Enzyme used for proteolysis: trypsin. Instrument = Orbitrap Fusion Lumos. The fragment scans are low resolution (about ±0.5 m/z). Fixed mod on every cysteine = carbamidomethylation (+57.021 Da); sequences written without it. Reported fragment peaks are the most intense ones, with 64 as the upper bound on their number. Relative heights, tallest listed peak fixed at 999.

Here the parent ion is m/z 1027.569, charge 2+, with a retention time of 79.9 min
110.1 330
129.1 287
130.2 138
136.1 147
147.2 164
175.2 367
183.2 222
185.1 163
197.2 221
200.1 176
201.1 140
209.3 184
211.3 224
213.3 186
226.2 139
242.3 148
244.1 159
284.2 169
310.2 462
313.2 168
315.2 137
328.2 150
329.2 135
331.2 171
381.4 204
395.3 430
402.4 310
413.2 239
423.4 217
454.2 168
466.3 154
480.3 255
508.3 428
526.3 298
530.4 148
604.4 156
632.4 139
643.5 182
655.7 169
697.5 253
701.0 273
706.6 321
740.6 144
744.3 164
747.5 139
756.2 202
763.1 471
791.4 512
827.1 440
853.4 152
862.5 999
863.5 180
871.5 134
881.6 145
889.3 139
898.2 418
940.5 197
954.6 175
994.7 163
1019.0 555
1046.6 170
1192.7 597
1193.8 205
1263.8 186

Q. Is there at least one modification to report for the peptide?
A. Yes, report cyclisation to pyroglutamate on the N-terminus.

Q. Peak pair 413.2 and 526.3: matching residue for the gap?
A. Gap 113.1: leucine or isoleucine (L/I), residue mass 113.1.

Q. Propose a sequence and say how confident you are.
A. (pyro)-QTLSLQHAPTLHTLQAALK (firm)

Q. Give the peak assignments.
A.
862.5 → b8
1192.7 → y11
1019.0 → precursor-H2O^2
791.4 → b7
763.1 → b14^2
827.1 → b15^2
395.3 → b4-H2O
508.3 → b5-H2O
898.2 → b17^2
110.1 → imm H
706.6 → b13^2
402.4 → y4
526.3 → b5
129.1 → y1-H2O
701.0 → y13^2
413.2 → b4
1193.8 → y11 13C
213.3 → b2
1263.8 → y12
643.5 → y6
863.5 → b8 13C
331.2 → y3
313.2 → y3-H2O
147.2 → y1
185.1 → a2
994.7 → y9
242.3 → y2-H2O
530.4 → y5
881.6 → y8
632.4 → y12^2

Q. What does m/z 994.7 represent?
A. Ion y9 is the peak at m/z 994.7: the last 9 residues (LHTLQAALK), charge 1+.

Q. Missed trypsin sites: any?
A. None were missed.